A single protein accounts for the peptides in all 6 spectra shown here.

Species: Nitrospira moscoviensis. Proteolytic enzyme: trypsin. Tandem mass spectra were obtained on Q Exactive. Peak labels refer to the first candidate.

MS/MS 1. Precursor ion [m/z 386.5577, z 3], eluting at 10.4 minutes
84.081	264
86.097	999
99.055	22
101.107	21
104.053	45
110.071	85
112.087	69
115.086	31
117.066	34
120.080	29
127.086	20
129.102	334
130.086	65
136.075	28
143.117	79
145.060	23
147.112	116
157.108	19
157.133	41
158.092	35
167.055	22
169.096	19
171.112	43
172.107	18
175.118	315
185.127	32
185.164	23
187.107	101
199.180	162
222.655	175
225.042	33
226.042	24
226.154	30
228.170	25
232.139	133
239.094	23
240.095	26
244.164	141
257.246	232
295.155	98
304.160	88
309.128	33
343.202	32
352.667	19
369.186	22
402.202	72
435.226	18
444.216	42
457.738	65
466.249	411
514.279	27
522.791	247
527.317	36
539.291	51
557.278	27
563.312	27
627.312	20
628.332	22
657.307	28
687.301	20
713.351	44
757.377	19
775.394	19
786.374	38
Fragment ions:
- 175.118: y1
- 304.160: y2
- 295.155: y4^2
- 352.667: y5^2
- 402.202: y6^2
- 466.249: y7^2
- 522.791: y8^2
- 157.108: y1-18
- 158.092: y1-17
- 687.301: y5-17
- 786.374: y6-17
- 457.738: y7-17^2
- 514.279: y8-17^2
- 199.180: a2
- 228.170: internal KV
- 84.081: Imm-K-17
- 86.097: Imm-L/I
- 101.107: Imm-K
- 112.087: Imm-R-17
Rank 1: IIKVDREER
Confidence in the match: very strong

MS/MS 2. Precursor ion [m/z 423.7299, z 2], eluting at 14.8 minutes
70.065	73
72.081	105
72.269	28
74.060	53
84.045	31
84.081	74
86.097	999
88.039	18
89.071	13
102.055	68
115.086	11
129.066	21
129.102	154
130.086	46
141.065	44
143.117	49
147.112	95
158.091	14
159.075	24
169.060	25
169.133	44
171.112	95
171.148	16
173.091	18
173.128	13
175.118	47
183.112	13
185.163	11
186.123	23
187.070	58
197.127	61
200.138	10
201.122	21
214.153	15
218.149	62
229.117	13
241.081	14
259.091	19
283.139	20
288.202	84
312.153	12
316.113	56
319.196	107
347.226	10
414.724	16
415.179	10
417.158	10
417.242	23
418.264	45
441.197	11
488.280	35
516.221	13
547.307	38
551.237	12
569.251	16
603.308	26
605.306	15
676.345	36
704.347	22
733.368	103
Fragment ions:
- 147.112: y1
- 218.149: y2
- 319.196: y3
- 418.264: y4
- 547.307: y5
- 676.345: y6
- 733.368: y7
- 171.112: b2
- 129.102: y1-18
- 130.086: y1-17
- 200.138: y2-18
- 201.122: y2-17
- 143.117: a2
- 414.724: precursor-18^2
- 159.075: internal GE-28
- 169.060: internal GE-18
- 173.091: internal TA
- 187.070: internal GE
- 229.117: internal EV
- 241.081: internal EE-18
- 259.091: internal EE
- 316.113: internal GEE
- 415.179: internal GEEV
- 72.081: Imm-V
- 74.060: Imm-T
- 84.045: Imm-E-18
- 84.081: Imm-K-17
- 86.097: Imm-L/I
- 102.055: Imm-E
Rank 1: LGEEVTAK
Confidence in the match: very strong

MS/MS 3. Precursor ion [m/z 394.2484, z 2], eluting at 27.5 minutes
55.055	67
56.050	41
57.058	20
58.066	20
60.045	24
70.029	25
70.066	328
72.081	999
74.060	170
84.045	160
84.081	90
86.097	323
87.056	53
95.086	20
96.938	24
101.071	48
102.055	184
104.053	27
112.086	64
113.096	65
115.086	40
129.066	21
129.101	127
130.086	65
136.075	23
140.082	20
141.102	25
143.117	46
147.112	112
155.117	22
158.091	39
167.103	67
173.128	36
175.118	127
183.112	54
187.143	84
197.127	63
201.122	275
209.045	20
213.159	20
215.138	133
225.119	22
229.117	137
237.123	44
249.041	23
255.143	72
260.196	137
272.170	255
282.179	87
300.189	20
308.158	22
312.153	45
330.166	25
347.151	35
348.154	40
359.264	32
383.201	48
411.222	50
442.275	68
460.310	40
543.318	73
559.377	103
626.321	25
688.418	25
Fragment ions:
- 147.112: y1
- 260.196: y2
- 359.264: y3
- 460.310: y4
- 559.377: y5
- 688.418: y6
- 229.117: b2
- 129.101: y1-18
- 130.086: y1-17
- 411.222: b4-18
- 201.122: a2
- 300.189: a3
- 213.159: internal VL
- 312.153: internal EVT-18
- 330.166: internal EVT
- 72.081: Imm-V
- 74.060: Imm-T
- 84.045: Imm-E-18
- 84.081: Imm-K-17
- 86.097: Imm-L/I
- 102.055: Imm-E
Rank 1: VEVTVLK
Confidence in the match: very strong

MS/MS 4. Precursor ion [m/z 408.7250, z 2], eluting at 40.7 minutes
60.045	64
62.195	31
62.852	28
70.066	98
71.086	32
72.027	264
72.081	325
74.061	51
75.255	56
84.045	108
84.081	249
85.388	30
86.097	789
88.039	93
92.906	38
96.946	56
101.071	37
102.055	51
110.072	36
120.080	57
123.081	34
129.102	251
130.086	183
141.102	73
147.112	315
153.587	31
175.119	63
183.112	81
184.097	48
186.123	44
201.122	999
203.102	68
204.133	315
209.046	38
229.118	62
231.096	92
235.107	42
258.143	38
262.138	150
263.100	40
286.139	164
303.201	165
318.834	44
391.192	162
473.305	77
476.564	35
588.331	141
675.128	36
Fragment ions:
- 147.112: y1
- 204.133: y2
- 303.201: y3
- 473.305: y5
- 588.331: y6
- 229.118: b2
- 129.102: y1-18
- 130.086: y1-17
- 186.123: y2-18
- 88.039: a1
- 201.122: a2
- 286.139: internal LDG
- 72.081: Imm-V
- 84.081: Imm-K-17
- 86.097: Imm-L/I
Rank 1: DLDGLVGK
Confidence in the match: very strong

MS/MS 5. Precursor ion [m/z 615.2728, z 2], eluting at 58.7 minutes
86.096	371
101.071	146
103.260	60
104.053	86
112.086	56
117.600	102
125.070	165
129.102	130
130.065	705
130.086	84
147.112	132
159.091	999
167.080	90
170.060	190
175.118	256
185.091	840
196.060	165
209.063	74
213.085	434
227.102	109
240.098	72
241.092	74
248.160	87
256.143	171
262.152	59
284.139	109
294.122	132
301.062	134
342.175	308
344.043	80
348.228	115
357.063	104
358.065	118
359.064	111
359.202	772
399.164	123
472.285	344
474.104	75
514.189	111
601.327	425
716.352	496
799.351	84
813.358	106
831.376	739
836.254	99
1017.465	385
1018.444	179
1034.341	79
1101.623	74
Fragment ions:
- 175.118: y1
- 262.152: y2
- 359.202: y3
- 472.285: y4
- 601.327: y5
- 716.352: y6
- 831.376: y7
- 1017.465: y8
- 213.085: b2
- 399.164: b3
- 514.189: b4
- 342.175: y3-17
- 185.091: a2
- 256.143: internal PW-28
- 284.139: internal PW
- 86.096: Imm-L/I
- 112.086: Imm-R-17
- 159.091: Imm-W
Rank 1: DPWDDEIPSR
Confidence in the match: very strong

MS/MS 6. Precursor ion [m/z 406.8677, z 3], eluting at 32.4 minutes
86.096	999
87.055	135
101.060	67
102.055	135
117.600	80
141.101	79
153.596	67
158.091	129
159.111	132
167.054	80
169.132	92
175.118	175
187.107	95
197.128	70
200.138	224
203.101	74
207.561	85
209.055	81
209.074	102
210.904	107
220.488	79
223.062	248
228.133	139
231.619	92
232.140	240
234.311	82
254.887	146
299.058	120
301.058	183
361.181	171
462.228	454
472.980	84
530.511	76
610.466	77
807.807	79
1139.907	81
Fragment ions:
- 175.118: y1
- 232.140: y2
- 361.181: y3
- 462.228: y4
- 231.619: y4^2
- 228.133: b2
- 158.091: y1-17
- 87.055: a1
- 200.138: a2
- 86.096: Imm-L/I
- 102.055: Imm-E
Rank 1: NLEEGTITEGR
Confidence in the match: very strong

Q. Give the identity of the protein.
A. Small ribosomal subunit protein bS1 (rpsA, A0A0K2G782).

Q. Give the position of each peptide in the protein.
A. NLEEGTITEGR (27-37), DLDGLVGK (151-158), VEVTVLK (249-255), DPWDDEIPSR (447-456), LGEEVTAK (506-513), IIKVDREER (514-522).

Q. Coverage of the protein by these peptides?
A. Residue count: 53 covered of 569 total (9%).